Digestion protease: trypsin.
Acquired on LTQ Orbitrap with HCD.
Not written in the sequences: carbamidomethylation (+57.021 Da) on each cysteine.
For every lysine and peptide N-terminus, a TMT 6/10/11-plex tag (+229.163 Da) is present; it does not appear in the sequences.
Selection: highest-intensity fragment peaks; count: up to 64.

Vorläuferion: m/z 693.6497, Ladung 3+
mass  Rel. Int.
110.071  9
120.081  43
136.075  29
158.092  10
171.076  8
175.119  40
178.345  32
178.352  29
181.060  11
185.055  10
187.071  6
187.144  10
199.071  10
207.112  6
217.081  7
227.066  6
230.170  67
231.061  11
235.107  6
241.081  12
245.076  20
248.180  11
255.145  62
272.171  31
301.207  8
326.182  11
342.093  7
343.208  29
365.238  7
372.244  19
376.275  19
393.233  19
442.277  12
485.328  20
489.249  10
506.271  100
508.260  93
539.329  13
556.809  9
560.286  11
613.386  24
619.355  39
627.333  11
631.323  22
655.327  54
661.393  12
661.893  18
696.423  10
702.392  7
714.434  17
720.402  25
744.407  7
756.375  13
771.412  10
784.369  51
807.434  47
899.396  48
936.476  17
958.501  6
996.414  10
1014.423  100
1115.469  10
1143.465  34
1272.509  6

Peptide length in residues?
Peptide length = 15 residues.

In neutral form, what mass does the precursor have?
Neutral mass: 2077.927 Da; formula: (m/z − 1.00728) × 3.

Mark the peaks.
{"imm F": 120.08, "imm Y": 136.08, "y1-NH3+": 158.09, "y1+": 175.12, "ES-H2O internal": 199.07, "YA-CO internal": 207.11, "ES internal": 217.08, "ED-H2O internal": 227.07, "tag ion": 230.17, "DD internal": 231.06, "YA internal": 235.11, "ED internal": 245.08, "y2-NH3+": 255.15, "y2+": 272.17, "y3-NH3+": 326.18, "y3+": 343.21, "a1+": 365.24, "b1+": 393.23, "y4-NH3+": 489.25, "y4+": 506.27, "b2+": 508.26, "y5+": 619.36, "a3+": 627.33, "b3+": 655.33, "y6-H2O+": 702.39, "y6+": 720.40, "a4+": 756.38, "b4+": 784.37, "y7+": 807.43, "b5+": 899.40, "y8+": 936.48, "b6-H2O+": 996.41, "b6+": 1014.42, "a7+": 1115.47, "b7+": 1143.47, "b8+": 1272.51}

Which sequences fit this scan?
YDFEDDEESTIYAPR (0.99)